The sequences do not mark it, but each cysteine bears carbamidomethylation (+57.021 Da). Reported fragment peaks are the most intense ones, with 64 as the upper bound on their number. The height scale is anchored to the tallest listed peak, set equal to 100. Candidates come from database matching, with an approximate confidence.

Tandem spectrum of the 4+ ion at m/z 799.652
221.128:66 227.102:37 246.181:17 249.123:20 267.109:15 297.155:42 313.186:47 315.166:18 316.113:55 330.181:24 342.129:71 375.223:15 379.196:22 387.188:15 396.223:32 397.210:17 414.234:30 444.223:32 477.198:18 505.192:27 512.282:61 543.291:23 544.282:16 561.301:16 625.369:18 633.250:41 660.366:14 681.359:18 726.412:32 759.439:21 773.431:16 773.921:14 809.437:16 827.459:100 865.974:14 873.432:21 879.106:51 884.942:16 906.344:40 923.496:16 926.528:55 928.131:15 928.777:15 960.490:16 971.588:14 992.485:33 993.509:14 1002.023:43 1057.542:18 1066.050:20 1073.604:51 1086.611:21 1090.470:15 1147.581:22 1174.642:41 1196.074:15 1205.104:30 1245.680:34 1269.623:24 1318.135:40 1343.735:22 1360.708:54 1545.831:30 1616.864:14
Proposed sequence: VNVTFPEDYQSADLAGKDATFVTTIHEVK
ID confidence: confident
Formula: C143H219N35O48 | Intensity explained: 72% | Bonds covered: 21 of 28 | Protein: Trigger factor (tig, Q8CWZ6) | Residues: 215-243 | Protein's organism: Streptococcus mutans | Residues the ladder does not order: V1-V3, S11-L14, G16-K17, V28-K29
Peak labels:
221.128 66 internal TF-28
227.102 37 internal PE
246.181 17 y2
249.123 20 internal TF
267.109 15 internal HE
297.155 42 internal NVT-18
313.186 47 b3
315.166 18 internal NVT
316.113 55 unknown
330.181 24 unknown
342.129 71 internal PED
375.223 15 y3
379.196 22 unknown
387.188 15 internal SADL
396.223 32 b4-18
397.210 17 b4-17
414.234 30 b4
444.223 32 unknown
477.198 18 unknown
505.192 27 internal PEDY
512.282 61 y4
543.291 23 b5-18
544.282 16 b5-17
561.301 16 b5
625.369 18 y5
633.250 41 internal PEDYQ
660.366 14 unknown
681.359 18 unknown
726.412 32 y6
759.439 21 unknown
773.431 16 unknown
773.921 14 unknown
809.437 16 unknown
827.459 100 y7
865.974 14 unknown
873.432 21 unknown
879.106 51 y24^3+
884.942 16 unknown
906.344 40 unknown
923.496 16 unknown
926.528 55 y8
928.131 15 y25^3+
928.777 15 unknown
960.490 16 unknown
971.588 14 unknown
992.485 33 unknown
993.509 14 y19-17^2+
1002.023 43 y19^2+
1057.542 18 y20-17^2+
1066.050 20 y20^2+
1073.604 51 y9
1086.611 21 unknown
1090.470 15 unknown
1147.581 22 y21^2+
1174.642 41 y10
1196.074 15 unknown
1205.104 30 y22^2+
1245.680 34 y11
1269.623 24 y23^2+
1318.135 40 y24^2+
1343.735 22 unknown
1360.708 54 y12
1545.831 30 y14
1616.864 14 y15

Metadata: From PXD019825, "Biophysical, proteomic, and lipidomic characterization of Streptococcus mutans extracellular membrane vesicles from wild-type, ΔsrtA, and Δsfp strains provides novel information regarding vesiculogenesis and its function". Biological source: Streptococcus mutans serotype C. Proteolysis: trypsin. Instrument for these spectra: Q Exactive HF.